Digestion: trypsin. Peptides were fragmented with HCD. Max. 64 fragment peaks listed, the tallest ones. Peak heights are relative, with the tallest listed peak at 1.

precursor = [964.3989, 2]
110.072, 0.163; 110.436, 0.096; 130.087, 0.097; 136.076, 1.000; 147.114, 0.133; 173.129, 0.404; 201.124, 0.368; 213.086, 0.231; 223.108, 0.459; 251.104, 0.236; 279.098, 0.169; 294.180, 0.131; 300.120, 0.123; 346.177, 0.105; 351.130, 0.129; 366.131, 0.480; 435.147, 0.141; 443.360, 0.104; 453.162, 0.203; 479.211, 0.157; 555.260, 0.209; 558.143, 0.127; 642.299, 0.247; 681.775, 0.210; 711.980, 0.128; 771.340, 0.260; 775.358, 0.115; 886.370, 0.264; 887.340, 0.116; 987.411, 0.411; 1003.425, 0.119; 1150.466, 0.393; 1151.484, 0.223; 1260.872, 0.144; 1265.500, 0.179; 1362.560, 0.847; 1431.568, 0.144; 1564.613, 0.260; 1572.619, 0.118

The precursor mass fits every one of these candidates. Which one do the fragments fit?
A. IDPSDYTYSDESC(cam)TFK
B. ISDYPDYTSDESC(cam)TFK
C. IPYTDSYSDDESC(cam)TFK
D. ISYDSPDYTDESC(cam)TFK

D, namely ISYDSPDYTDESC(cam)TFK. Matched b and y ions stand at 6 for A, 8 for B, 6 for C and 14 for D.

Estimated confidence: very high
Fragment assignments: imm. Y = 136.076; y11 = 1362.560; int. SYD = 366.131; int. SY-CO = 223.108; y8 = 987.411; a2 = 173.129; y9 = 1150.466; b2 = 201.124; y7 = 886.370; y13 = 1564.613; y6 = 771.340; y5 = 642.299; int. SY = 251.104; int. PD = 213.086; y11^2 = 681.775; y4 = 555.260; int. SYDS = 453.162; y10 = 1265.500; int. YD = 279.098; b4 = 479.211; y12-H2O = 1431.568; y1 = 147.114; y2 = 294.180; int. DSP = 300.120; b3-H2O = 346.177; y1-NH3 = 130.087